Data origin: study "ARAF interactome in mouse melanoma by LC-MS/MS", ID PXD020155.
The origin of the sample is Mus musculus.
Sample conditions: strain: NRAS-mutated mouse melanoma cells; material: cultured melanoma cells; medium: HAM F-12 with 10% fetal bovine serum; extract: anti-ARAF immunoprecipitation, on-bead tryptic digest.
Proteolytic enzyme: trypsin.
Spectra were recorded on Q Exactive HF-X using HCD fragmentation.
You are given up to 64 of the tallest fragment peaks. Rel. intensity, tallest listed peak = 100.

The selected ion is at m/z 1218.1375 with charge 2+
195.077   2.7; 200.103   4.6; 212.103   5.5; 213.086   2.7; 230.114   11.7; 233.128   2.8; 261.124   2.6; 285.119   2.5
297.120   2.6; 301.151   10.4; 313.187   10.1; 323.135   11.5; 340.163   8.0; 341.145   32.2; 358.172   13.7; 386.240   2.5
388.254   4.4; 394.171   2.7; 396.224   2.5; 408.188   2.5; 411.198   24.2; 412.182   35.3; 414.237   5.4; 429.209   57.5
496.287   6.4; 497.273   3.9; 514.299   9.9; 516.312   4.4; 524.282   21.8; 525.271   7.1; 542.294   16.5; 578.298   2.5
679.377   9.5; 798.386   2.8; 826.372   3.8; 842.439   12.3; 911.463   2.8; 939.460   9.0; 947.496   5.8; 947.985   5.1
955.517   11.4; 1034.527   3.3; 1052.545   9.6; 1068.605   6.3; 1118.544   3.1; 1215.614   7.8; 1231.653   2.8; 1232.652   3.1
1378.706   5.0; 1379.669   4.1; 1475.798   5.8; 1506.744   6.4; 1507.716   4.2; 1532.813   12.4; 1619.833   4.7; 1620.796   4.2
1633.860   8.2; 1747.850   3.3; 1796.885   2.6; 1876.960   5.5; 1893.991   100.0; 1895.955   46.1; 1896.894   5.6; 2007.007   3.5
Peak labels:
200.103  internal QA
212.103  b2-H2O
213.086  b2-NH3
230.114  b2
233.128  internal PY-CO
261.124  internal PY
301.151  internal TQA
313.187  internal QAI
340.163  b3-H2O
341.145  b3-NH3
358.172  b3
388.254  y3
408.188  internal PFY
411.198  b4-H2O
412.182  b4-NH3
414.237  internal TQAI
429.209  b4
514.299  a5
516.312  y4
524.282  b5-H2O
525.271  b5-NH3
542.294  b5
679.377  y5
842.439  y6
947.496  y15^2
955.517  y7
1068.605  y8
1475.798  y11
1532.813  y12
1633.860  y13
1876.960  y15-NH3
1893.991  y15
Peptide candidates:
  QTQAIPYTGPFYLLYYQLQK | 99%
PTMs: none | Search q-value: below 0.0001 | From protein: Cleavage and polyadenylation specificity factor subunit 3 (Cpsf3, Q9QXK7) | Taxon: Mus musculus